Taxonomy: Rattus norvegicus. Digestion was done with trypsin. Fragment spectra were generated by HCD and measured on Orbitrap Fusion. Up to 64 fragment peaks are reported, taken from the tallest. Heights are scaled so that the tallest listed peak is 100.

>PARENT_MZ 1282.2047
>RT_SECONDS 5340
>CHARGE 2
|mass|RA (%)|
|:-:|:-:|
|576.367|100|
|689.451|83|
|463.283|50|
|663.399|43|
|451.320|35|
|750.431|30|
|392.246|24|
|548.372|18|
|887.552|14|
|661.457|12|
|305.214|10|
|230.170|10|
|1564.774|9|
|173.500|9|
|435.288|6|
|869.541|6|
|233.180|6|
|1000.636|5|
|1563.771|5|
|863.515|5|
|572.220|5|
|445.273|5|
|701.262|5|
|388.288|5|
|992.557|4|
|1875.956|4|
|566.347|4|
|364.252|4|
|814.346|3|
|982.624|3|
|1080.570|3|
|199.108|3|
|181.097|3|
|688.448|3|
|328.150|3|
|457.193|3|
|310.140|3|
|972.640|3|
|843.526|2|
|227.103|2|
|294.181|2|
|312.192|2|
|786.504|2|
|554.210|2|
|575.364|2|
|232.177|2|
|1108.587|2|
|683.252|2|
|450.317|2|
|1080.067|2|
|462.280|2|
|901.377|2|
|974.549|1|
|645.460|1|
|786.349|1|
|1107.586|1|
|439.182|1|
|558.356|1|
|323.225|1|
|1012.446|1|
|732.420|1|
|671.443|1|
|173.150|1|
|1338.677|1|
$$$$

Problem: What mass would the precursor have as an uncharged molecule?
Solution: 2562.395 Da; that is (m/z − 1.00728) times 2.

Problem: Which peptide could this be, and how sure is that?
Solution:
1) (+304.21)-SALLPTIPETEDEISPDK(+304.21) - 99%

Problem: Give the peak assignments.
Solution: b3 at 576.37, b4 at 689.45, b2 at 463.28, y3 at 663.40, y1 at 451.32, y4 at 750.43, b1 at 392.25, a3 at 548.37, b6 at 887.55, a4 at 661.46, tag ion at 305.21, y11 iso1 at 1564.77, a2 at 435.29, b6-H2O at 869.54, b7 at 1000.64, y11 at 1563.77, y5 at 863.52, internal-PETED at 572.22, b2-H2O at 445.27, internal-PETEDE at 701.26, y6 at 992.56, y2 at 566.35, a1 at 364.25, b7-H2O at 982.62, internal-PT at 199.11, internal-PT-H2O at 181.10, internal-PET at 328.15, internal-PETE at 457.19, internal-PET-H2O at 310.14, a7 at 972.64, internal-PE at 227.10, internal-LPT-H2O at 294.18, internal-LPT at 312.19, b5 at 786.50, y6-H2O at 974.55, y7 at 1107.59, b3-H2O at 558.36, y4-H2O at 732.42, b4-H2O at 671.44

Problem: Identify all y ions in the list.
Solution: y1, y2, y3, y4, y5, y6, y7 and y11.